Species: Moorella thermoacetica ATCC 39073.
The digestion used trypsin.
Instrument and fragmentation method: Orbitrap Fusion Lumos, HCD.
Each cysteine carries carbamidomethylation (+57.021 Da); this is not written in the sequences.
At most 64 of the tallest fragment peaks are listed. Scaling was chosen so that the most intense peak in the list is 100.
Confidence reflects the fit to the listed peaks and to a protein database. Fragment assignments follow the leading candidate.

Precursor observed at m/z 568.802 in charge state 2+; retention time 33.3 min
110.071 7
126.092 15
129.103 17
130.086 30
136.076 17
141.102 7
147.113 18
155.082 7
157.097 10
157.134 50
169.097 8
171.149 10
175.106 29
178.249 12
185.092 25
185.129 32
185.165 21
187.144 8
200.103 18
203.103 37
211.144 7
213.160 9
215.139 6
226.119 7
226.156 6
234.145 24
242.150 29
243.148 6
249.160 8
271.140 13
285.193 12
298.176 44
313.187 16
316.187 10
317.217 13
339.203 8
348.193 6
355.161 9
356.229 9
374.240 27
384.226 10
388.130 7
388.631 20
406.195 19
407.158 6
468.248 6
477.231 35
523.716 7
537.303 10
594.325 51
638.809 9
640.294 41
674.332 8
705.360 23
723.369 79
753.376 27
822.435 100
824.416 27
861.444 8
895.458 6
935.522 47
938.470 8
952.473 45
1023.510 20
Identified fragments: 147.113 [y1]; 234.145 [y2]; 406.195 [y4]; 477.231 [y5]; 640.294 [y6]; 753.376 [y7]; 824.416 [y8]; 895.458 [y9]; 952.473 [y10]; 1023.510 [y11]; 185.129 [b2]; 242.150 [b3]; 313.187 [b4]; 384.226 [b5]; 129.103 [y1-H2O]; 130.086 [y1-NH3]; 157.134 [a2]; 285.193 [a4]; 356.229 [a5]; 200.103 [int(AGA)]; 271.140 [int(AGAA)]; 348.193 [int(ALY)]; 407.158 [int(YAGD)]; 136.076 [Y immonium]
Candidate: LAGAALYAGDSK
Assignment confidence: 99%
Mods: none; Elemental formula: C50H81N13O17; Bonds covered: 10 of 11; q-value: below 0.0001